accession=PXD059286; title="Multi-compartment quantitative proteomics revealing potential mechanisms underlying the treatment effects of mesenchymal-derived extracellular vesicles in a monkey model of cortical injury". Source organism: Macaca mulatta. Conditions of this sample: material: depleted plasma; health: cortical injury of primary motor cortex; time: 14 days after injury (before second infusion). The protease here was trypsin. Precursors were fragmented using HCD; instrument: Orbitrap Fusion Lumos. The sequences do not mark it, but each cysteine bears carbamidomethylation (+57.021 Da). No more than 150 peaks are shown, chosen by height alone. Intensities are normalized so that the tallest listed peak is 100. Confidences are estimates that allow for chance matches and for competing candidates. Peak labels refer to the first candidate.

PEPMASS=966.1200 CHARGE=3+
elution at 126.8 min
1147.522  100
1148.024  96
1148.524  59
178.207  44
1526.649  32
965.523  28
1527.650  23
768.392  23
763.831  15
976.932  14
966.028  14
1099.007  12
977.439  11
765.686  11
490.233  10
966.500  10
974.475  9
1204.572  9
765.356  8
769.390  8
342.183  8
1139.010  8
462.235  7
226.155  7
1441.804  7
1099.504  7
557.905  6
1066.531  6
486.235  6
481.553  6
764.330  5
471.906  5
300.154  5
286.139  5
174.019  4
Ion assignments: 1526.649 is y12; 763.831 is y12²⁺; 976.932 is y16²⁺; 1099.007 is y18²⁺ +PF; 1147.522 is y19²⁺ +P; 286.139 is b3 +ADV; 490.233 is b5 +GF; 1139.010 is y19-NH3²⁺; 462.235 is a5; 342.183 is internal PPF; 764.330 is y12²⁺ M+1; 977.439 is y16²⁺ M+1; 1099.504 is y18²⁺ M+1; 1148.024 is y19²⁺ M+1; 1148.524 is y19²⁺ M+2; 1527.650 is y12 M+1
Proposed peptides:
#1 ADVGFLPPFPTLDPEEKCQSYESNR (very likely, 90%)
PTMs: only the fixed ones; Calculated mass: 2895.3385 Da; Matched intensity: 66%; Bonds covered: 6 of 24; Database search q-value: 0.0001; Order not fixed by the main ion series: A1-V3, G4-F5, P8-F9, P10-D13, P14-R25